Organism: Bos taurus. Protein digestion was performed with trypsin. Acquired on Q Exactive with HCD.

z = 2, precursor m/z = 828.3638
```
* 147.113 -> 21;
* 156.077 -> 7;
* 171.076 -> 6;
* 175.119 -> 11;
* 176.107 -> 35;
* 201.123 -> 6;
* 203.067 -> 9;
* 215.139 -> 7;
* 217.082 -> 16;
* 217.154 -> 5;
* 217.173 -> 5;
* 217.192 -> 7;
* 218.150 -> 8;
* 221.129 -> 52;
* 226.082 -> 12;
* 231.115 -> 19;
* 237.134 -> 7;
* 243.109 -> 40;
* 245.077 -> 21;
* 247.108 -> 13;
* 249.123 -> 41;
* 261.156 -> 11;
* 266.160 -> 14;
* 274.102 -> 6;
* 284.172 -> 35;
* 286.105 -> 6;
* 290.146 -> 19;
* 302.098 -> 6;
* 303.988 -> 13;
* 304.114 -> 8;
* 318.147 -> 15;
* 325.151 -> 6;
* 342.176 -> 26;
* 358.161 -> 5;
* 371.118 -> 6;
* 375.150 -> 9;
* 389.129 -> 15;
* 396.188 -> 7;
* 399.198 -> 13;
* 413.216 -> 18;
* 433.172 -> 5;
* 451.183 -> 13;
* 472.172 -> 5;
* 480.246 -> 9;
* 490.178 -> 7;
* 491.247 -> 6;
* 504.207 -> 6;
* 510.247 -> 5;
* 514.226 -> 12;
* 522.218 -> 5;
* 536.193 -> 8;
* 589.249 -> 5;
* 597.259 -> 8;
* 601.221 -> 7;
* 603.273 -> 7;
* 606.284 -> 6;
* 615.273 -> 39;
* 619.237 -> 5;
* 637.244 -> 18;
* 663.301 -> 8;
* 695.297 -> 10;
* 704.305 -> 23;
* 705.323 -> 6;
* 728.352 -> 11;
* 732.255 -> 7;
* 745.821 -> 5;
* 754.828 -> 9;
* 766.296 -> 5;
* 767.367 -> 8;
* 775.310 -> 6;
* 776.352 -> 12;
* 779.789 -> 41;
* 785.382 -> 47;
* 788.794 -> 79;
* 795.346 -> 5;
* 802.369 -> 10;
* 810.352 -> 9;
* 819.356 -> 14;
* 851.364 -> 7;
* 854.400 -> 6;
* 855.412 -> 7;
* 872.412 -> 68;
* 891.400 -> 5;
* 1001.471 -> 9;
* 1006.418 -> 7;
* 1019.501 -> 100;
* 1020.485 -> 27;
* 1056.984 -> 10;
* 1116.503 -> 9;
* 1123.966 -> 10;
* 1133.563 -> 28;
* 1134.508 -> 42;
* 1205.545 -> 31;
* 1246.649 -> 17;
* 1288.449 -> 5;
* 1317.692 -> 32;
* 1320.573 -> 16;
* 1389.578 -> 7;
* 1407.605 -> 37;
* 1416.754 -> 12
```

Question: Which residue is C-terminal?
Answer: K (lysine).

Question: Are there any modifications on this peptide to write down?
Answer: No reportable modification.

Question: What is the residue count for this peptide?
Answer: 15 amino acid residues.

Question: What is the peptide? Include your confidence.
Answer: FTSDADFSGITDDHK (prob. 99%)

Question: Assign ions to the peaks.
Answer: [(147.113, "y1"), (203.067, "internal-SD"), (215.139, "internal-IT"), (217.082, "internal-TD"), (221.129, "a2"), (231.115, "b2-18"), (249.123, "b2"), (266.160, "y2-18"), (274.102, "internal-SDA"), (284.172, "y2"), (286.105, "internal-TSD-18"), (302.098, "internal-DAD"), (304.114, "internal-TSD"), (318.147, "b3-18"), (375.150, "internal-TSDA"), (389.129, "internal-SDAD"), (399.198, "y3"), (433.172, "b4-18"), (451.183, "b4"), (504.207, "b5-18"), (510.247, "y9(2+)"), (514.226, "y4"), (522.218, "b5"), (597.259, "y5-18"), (603.273, "y11(2+)"), (615.273, "y5"), (619.237, "b6-18"), (637.244, "b6"), (695.297, "y13-18(2+)"), (704.305, "y13(2+)"), (728.352, "y6"), (745.821, "y14-18(2+)"), (754.828, "y14(2+)"), (767.367, "y7-18"), (785.382, "y7"), (819.356, "precursor-18(2+)"), (854.400, "y8-18"), (872.412, "y8"), (1001.471, "y9-18"), (1116.503, "y10-18"), (1134.508, "y10"), (1205.545, "y11"), (1320.573, "y12"), (1407.605, "y13")]

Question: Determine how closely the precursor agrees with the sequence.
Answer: By calculation the m/z is 828.3628, which means an error of +1.2 ppm.

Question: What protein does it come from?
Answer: Endopin 2B (Q5J801), residues 333 to 347; the same sequence is also encoded elsewhere (other genes: 2).

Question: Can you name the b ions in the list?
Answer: b2, b4, b5 and b6.